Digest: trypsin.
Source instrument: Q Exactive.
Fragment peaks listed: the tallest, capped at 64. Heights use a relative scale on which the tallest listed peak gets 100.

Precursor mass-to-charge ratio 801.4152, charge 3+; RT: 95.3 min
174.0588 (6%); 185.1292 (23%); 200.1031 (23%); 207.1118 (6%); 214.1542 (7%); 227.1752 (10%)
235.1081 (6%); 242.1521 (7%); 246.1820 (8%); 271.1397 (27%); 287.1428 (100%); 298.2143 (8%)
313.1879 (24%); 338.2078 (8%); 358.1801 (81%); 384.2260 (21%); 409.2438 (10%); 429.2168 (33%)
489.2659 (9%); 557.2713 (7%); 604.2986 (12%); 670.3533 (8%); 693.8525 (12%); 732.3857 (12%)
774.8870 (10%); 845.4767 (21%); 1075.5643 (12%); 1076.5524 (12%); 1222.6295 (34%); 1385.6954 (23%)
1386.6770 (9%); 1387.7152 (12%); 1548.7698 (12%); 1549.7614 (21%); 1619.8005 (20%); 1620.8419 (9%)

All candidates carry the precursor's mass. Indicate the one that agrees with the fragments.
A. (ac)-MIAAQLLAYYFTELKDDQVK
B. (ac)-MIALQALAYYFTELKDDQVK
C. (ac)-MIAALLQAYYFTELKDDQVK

Option A, (ac)-MIAAQLLAYYFTELKDDQVK. Matched b and y ions stand at 17 for A, 15 for B and 15 for C.

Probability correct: 0.99
Peaks accounted for:
| m/z | ion |
|---|---|
| 246.1820 | y2 |
| 489.2659 | y4 |
| 604.2986 | y5 |
| 732.3857 | y6 |
| 845.4767 | y7 |
| 1075.5643 | y9 |
| 1222.6295 | y10 |
| 1385.6954 | y11 |
| 1548.7698 | y12 |
| 774.8870 | y12++ |
| 1619.8005 | y13 |
| 174.0588 | b1 |
| 287.1428 | b2 |
| 358.1801 | b3 |
| 429.2168 | b4 |
| 557.2713 | b5 |
| 670.3533 | b6 |
| 185.1292 | internal IA |
| 200.1031 | internal AQ |
| 207.1118 | internal AY-CO |
| 214.1542 | internal QL-CO |
| 227.1752 | internal LL |
| 235.1081 | internal AY |
| 242.1521 | internal QL |
| 271.1397 | internal AAQ |
| 298.2143 | internal LLA |
| 313.1879 | internal AQL |
| 384.2260 | internal IAAQ |
| 1549.7614 | y12 13C |